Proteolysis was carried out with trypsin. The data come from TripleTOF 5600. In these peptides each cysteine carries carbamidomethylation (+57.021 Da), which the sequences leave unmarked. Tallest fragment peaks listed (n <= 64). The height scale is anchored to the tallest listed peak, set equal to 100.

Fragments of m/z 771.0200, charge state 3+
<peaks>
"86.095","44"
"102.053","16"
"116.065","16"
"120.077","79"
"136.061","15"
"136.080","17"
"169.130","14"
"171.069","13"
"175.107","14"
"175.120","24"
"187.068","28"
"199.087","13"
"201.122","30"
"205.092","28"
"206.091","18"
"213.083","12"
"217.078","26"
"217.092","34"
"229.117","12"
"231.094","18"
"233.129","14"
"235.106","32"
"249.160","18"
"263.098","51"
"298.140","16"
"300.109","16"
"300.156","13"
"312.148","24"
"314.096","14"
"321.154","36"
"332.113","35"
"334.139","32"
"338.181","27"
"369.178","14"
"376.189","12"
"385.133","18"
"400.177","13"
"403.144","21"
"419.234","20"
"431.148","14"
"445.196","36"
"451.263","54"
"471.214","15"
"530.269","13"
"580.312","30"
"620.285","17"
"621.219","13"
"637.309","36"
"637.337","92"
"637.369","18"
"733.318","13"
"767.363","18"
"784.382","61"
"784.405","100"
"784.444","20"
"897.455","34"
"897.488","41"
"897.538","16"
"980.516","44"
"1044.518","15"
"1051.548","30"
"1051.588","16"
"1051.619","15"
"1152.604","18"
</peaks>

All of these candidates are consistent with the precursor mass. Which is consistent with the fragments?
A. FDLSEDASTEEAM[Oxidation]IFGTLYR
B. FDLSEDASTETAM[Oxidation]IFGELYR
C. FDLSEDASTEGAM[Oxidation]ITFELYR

B, FDLSEDASTETAM[Oxidation]IFGELYR.

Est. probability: 99%
Matched peaks: 86.095 imm(L/I) | 175.120 y1 | 235.106 a2 | 263.098 b2 | 300.156 internal GEL | 321.154 y2-NH3 | 332.113 internal SED | 334.139 internal FGE | 338.181 y2 | 376.189 b3 | 445.196 internal DLSE | 451.263 y3 | 580.312 y4 | 637.337 y5 | 767.363 y13++ | 784.405 y6 | 897.488 y7 | 1044.518 y8 | 1152.604 y10-CH4SO